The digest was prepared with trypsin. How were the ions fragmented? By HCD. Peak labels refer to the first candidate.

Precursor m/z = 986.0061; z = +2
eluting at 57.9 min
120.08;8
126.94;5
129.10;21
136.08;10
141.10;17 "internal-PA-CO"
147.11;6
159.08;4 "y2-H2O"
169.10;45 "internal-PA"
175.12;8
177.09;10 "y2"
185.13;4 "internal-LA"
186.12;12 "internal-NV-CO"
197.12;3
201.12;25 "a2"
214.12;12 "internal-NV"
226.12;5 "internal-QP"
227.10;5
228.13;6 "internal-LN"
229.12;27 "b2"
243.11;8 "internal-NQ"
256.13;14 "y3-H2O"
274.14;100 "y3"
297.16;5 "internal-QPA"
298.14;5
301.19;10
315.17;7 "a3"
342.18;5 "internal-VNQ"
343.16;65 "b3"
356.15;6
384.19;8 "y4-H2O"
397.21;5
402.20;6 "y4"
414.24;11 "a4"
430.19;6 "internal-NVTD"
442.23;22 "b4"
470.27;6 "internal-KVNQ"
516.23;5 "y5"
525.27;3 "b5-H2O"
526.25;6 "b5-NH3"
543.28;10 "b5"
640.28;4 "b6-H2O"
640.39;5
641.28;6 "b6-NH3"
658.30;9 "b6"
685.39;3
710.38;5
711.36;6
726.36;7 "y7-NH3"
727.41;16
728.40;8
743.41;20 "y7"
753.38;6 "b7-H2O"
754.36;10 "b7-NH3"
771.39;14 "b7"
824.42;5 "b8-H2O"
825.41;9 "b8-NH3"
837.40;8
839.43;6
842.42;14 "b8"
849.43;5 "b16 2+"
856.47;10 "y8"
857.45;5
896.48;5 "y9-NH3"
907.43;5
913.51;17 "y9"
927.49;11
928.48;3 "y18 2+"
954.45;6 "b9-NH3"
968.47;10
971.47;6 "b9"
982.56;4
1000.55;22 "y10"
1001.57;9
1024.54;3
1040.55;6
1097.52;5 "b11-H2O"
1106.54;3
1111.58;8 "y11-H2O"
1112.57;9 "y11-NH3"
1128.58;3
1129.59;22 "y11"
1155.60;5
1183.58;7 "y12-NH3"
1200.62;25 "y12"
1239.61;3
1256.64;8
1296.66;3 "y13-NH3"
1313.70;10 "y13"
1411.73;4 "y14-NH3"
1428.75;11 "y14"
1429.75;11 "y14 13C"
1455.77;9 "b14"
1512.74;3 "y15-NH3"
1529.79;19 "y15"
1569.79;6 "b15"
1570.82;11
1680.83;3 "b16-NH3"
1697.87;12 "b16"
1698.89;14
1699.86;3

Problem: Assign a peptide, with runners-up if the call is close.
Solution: {"DLNVTDLAESGLKVNQPAS": 0.99}

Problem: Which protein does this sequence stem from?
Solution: Filamin-A (Flna, A0A2B4S6V6), residues 2720 to 2738.

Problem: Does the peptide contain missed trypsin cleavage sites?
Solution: The peptide has 1, after K13.